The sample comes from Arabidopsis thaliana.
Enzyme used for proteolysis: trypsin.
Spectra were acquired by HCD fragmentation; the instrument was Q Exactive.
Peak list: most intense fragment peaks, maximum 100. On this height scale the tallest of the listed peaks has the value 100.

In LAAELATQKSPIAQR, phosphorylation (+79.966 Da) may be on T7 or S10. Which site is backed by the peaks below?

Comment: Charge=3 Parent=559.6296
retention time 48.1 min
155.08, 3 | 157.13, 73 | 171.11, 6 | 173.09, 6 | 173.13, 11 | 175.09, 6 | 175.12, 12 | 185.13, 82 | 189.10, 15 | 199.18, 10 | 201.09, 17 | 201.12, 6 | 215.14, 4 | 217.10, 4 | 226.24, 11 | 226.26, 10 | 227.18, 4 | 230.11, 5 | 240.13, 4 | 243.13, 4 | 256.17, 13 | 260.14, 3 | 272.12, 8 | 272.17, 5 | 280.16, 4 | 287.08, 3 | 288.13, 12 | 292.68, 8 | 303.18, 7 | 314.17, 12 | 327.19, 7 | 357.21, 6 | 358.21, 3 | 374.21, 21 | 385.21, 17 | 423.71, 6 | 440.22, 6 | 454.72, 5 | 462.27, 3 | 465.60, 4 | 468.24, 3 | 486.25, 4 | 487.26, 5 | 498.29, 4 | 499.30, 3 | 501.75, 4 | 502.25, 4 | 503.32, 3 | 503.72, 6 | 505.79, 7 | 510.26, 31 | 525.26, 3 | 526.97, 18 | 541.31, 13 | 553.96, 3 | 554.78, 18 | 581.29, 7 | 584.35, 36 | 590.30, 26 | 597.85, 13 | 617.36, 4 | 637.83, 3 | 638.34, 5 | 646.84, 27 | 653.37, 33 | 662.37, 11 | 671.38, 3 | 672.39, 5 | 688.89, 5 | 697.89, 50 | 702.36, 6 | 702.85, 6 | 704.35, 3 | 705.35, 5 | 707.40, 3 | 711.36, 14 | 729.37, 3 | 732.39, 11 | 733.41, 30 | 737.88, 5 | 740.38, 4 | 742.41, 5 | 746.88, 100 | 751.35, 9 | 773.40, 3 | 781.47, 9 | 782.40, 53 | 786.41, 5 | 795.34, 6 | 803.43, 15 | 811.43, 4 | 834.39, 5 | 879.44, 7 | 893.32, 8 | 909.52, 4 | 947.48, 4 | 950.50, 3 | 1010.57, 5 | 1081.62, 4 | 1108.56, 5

The position is S10, as in LAAELATQKS(ph)PIAQR. Checked against y7(2+) at 440.22, y6 at 751.35 and y7 at 879.44: S10 fits, no fit for T7.

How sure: 0.99
Peak labels:
ion	m/z
int(AT-H2O)	155.08
a2	157.13
int(AT)	173.09
y1	175.12
b2	185.13
int(AE)	201.09
int(EL-CO)	215.14
int(TQ)	230.11
int(EL)	243.13
b3	256.17
int(AAE)	272.12
y5(2+)	292.68
y2	303.18
int(AEL)	314.17
y6-H3PO4(2+)	327.19
a4	357.21
int(TQK)	358.21
y3	374.21
b4	385.21
y7(2+)	440.22
b5	498.29
y9-H3PO4(2+)	505.79
parent-H3PO4(3+)	526.97
y10-H3PO4(2+)	541.31
parent-NH3(3+)	553.96
y9(2+)	554.78
y10-H2O(2+)	581.29
y5	584.35
y10(2+)	590.30
y11-H3PO4(2+)	597.85
y11-H2O(2+)	637.83
y11-H2O(2+) 13C	638.34
y11(2+)	646.84
y6-H3PO4	653.37
y12-H3PO4(2+)	662.37
y13-H3PO4(2+)	697.89
y12-H2O(2+)	702.36
y12-NH3(2+)	702.85
y12(2+)	711.36
y14-H3PO4(2+)	733.41
y13-H2O(2+)	737.88
y13(2+)	746.88
y6	751.35
y14-H2O(2+)	773.40
y7-H3PO4	781.47
y14(2+)	782.40
y7	879.44
y8-H3PO4	909.52
y9-H3PO4	1010.57
y10-H3PO4	1081.62
y9	1108.56